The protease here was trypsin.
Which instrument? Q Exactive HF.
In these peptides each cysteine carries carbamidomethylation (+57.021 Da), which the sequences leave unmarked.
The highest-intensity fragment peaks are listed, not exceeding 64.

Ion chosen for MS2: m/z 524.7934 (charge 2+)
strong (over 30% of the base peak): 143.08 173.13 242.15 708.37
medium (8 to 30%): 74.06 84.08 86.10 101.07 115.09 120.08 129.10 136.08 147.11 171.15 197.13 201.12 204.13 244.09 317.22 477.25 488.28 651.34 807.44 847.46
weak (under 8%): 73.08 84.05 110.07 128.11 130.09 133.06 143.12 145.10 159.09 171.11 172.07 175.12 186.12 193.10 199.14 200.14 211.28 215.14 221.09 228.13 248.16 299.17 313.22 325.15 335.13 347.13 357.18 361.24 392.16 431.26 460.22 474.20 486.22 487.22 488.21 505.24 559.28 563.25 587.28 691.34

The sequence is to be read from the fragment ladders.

Neutral mass 1047.572 Da (precursor m/z 524.7934, 2+).

y series | from C-terminus | start H2O + H+ (19.018):
y1 147.11: +128.09 = K
y2 204.13: +57.02 = G
y3 317.22: +113.09 = L/I
y4 431.26: +114.04 = N
y5 488.28: +57.02 = G
y6 651.34: +163.06 = Y
y7 708.37: +57.03 = G
y8 807.44: +99.07 = V
Spacing between the final y ion and MH+: 241.14 = a gap (could be L/I + Q, in either order)

Take a proton (1.007) as the start and read the b series from the N-terminus:
b2 143.08: +142.07 = a gap consistent with A + A
b3 242.15: +99.07 = V

What the steps support is <gap 142.07>VVGYGNLGK; they leave the rest open. I and L are not distinguished.

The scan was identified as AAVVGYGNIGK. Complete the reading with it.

AA accounts for the 142.07 gap (calc. 142.074).
Calculated mass 1047.571 Da; observed 1047.572 Da.

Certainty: almost certain, 99%
Assignments: 147.11 is y1, 204.13 is y2, 317.22 is y3, 431.26 is y4, 488.28 is y5, 651.34 is y6, 708.37 is y7, 807.44 is y8, 143.08 is b2, 242.15 is b3, 129.10 is y1-H2O, 130.09 is y1-NH3, 186.12 is y2-H2O, 691.34 is y7-NH3, 115.09 is a2, 335.13 is int. YGN, 392.16 is int. GYGN, 84.08 is immonium K-NH3, 86.10 is immonium L/I, 136.08 is immonium Y